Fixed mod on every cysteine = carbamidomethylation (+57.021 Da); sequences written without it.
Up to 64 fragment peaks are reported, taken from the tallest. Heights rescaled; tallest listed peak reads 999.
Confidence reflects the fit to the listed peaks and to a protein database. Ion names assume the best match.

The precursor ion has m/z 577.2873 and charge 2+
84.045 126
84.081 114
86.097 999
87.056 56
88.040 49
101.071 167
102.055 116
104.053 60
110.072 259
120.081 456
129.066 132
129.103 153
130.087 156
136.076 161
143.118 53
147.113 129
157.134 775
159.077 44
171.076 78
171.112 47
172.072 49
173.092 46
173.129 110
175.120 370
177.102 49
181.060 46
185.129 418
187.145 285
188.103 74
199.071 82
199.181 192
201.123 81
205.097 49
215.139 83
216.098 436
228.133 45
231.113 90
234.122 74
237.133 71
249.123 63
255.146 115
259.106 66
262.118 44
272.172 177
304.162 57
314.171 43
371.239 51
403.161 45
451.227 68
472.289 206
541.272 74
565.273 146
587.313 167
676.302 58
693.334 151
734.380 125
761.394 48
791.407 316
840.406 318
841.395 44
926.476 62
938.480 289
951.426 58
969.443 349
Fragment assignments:
84.05: E-H2O immonium
86.10: L/I immonium
87.06: N immonium
101.07: Q immonium
102.06: E immonium
120.08: F immonium
157.13: a2
175.12: y1
185.13: b2
234.12: int. NF-CO
262.12: int. NF
304.16: y2
314.17: b3
451.23: y3
565.27: y4
676.30: y5-NH3
693.33: y5
840.41: y6
951.43: y7-H2O
969.44: y7
Call: ALEFQNFER
Confidence: firm, 99%
Mods: none; Monoisotopic mass: 1152.5564 Da; Mass error: +3.2 ppm; Intensity explained: 49%; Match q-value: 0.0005; Protein: Transmembrane GTPase fzo-1 (fzo-1, Q23424); Residues: 345-353; Measured neutral mass: 1152.560 Da

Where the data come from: The study's record names Caenorhabditis elegans and Homo sapiens. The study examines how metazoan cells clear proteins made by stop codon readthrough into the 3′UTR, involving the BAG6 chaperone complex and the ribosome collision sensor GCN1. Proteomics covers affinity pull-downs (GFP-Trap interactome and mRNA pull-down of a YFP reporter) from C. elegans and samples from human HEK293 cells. Protein cleavage by trypsin. MS/MS on Q Exactive HF, fragmentation by HCD.